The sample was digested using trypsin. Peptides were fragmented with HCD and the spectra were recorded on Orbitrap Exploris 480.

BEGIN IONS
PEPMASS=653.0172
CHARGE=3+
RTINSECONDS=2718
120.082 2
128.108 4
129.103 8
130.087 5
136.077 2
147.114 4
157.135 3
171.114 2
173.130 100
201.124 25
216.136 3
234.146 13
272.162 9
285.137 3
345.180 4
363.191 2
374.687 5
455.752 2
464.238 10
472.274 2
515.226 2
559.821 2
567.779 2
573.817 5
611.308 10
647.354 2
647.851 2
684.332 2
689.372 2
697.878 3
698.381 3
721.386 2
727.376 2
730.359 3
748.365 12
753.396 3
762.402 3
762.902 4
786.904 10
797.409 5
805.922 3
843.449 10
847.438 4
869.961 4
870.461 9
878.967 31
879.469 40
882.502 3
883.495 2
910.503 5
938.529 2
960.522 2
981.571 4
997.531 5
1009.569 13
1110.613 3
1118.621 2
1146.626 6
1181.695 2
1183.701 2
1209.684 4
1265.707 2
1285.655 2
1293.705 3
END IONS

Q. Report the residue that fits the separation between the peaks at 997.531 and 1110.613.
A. The match is leucine or isoleucine (L/I): gap 113.082, residue mass 113.084.

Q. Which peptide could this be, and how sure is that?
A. SIAIMRPNNLVHFTESK
Match confidence: almost certain, 99%
Also possible: -

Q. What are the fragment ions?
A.
120.082	F immonium
129.103	y(1)-H2O
130.087	y(1)-NH3
147.114	y(1)
173.130	a(2)
201.124	b(2)
216.136	y(2)-H2O
234.146	y(2)
272.162	b(3)
285.137	internal HF
345.180	y(3)-H2O
363.191	y(3)
374.687	y(6)++
464.238	y(4)
472.274	internal AIMR
515.226	internal HFTE
611.308	y(5)
721.386	y(12)++
730.359	y(6)-H2O
748.365	y(6)
786.904	y(13)++
843.449	y(14)++
847.438	y(7)
869.961	y(15)-H2O++
870.461	y(15)-NH3++
878.967	y(15)++
879.469	y(15)++ 13C
883.495	b(8)
960.522	y(8)
997.531	b(9)
1110.613	b(10)
1181.695	a(11)
1209.684	b(11)
1285.655	y(11)

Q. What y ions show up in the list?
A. y1, y2, y3, y4, y5, y6, y7, y8, y11, y12, y13, y14 and y15.

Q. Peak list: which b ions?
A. b2, b3, b8, b9, b10 and b11.

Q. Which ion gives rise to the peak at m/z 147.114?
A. m/z 147.114: y(1), the last residue (K), charge 1+.